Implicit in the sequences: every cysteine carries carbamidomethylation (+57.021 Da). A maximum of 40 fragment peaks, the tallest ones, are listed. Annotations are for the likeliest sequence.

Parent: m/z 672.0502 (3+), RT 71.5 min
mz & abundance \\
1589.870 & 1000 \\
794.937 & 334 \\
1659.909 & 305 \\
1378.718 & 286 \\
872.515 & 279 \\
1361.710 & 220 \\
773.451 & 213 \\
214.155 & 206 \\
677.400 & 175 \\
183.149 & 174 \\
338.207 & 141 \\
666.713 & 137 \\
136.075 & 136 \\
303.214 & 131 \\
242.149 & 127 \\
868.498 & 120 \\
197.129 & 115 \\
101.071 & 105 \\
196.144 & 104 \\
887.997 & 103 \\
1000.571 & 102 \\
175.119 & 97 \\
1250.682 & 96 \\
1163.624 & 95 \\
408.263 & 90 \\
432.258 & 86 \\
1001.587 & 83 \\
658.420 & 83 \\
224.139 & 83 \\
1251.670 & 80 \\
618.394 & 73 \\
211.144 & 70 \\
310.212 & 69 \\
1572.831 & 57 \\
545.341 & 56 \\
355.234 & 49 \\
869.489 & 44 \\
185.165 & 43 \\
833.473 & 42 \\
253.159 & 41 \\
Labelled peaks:
y1 +R 175.119
y2 +K 303.214
y3 +E 432.258
y4 +I 545.341
y5 +L 658.420
y6 +D 773.451
y7 +V 872.515
y8 +Q 1000.571
y9 +Y 1163.624
y10 +S 1250.682
y11 +Q 1378.718
y13(2+) +PI 794.937
y14 +A 1659.909
b2 +QL 242.149
b3 +I 355.234
y11-NH3 1361.710
b2-H2O 224.139
b3-NH3 338.207
b4-H2O 408.263
b6-H2O 618.394
b8-H2O 833.473
a1 101.071
a2 214.155
int. PI-CO 183.149
int. PI 211.144
Imm-Y 136.075
Top hit: QLIAPIQSYQVDLIEKR
Chance of being right: 99%
Modified residues: none | Formula: C91H152N24O27 | Calculated mass: 2013.1259 Da | Share of listed intensity explained: 63% | From protein: Male fertility factor kl5 (kl-5, Q5LJN5) | Protein positions: 1283-1299 | Observed mass: 2013.129 Da

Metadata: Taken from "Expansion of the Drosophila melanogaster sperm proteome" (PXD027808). Sample source (organism): Drosophila melanogaster. Recorded for this sample: strain: w1118; material: sperm from seminal vesicles; time: 7 days old; medium: cornmeal medium. Proteolytic enzyme: trypsin. Analysis was carried out on Q Exactive.